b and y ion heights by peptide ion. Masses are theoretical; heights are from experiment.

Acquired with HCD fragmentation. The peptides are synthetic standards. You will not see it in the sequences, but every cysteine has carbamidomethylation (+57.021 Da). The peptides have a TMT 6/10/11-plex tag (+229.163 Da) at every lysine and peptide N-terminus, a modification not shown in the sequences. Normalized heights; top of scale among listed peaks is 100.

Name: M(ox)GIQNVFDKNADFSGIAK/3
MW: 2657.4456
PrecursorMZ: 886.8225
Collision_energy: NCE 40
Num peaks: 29
376.276 100 y1
377.206 14 b1
434.227 12 b2
447.313 89 y2
547.311 11 b3
560.397 15 y3
617.418 44 y4
675.370 6 b4
704.450 47 y5
754.945 83 y10^2
812.459 11 y11^2
851.519 96 y6
885.993 15 y12^2
888.481 7 b6
904.474 8 b12^2
935.527 7 y13^2
966.546 33 y7
992.549 9 y14^2
1035.549 5 b7
1037.583 26 y8
1056.578 9 y15^2
1106.577 3 b16^2
1113.120 3 y16^2
1141.631 16 y17^2
1150.576 8 b8
1151.626 30 y9
1508.884 5 y10
1623.911 4 y11
1770.979 4 y12

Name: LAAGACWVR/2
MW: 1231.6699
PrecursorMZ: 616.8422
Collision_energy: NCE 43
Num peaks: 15
175.119 100 y1
274.187 11 y2
343.254 57 b1
414.291 42 b2
460.267 13 y3
485.328 27 b3
542.350 64 b4
613.387 59 b5
620.297 6 y4
691.334 3 y5
748.356 7 y6
773.418 39 b6
819.393 12 y7
890.430 22 y8
959.497 2 b7

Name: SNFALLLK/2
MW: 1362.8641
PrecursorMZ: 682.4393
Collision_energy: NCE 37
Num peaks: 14
317.202 30 b1
376.276 81 y1
431.245 37 b2
489.360 64 y2
578.314 50 b3
602.444 57 y3
649.351 85 b4
715.528 42 y4
762.435 100 b5
786.565 36 y5
875.519 79 b6
933.633 16 y6
988.603 36 b7
1047.676 15 y7

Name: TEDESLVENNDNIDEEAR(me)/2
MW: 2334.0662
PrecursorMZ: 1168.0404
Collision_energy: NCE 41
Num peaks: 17
189.135 66 y1
260.172 65 y2
331.218 31 b1
389.214 16 y3
460.260 27 b2
518.257 66 y4
575.287 100 b3
633.284 10 y5
704.330 38 b4
746.368 4 y6
791.362 59 b5
860.411 33 y7
904.446 35 b6
1003.515 18 b7
1089.481 5 y9
1132.557 7 b8
1203.524 3 y10

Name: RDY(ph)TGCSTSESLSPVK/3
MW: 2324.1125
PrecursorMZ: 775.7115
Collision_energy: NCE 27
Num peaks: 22
251.153 2 b2^2
286.702 18 y3^2
330.218 11 y4^2
376.276 19 y1
475.344 6 y2
501.298 3 b2
531.717 4 b6^2
572.397 100 y3
575.234 4 b7^2
625.757 3 b8^2
659.429 66 y4
669.273 4 b9^2
733.795 28 b10^2
772.513 15 y5
777.311 25 b11^2
833.853 24 b12^2
859.545 14 y6
877.369 31 b13^2
975.429 3 b15^2
988.588 4 y7
1075.620 4 y8
1466.582 2 b10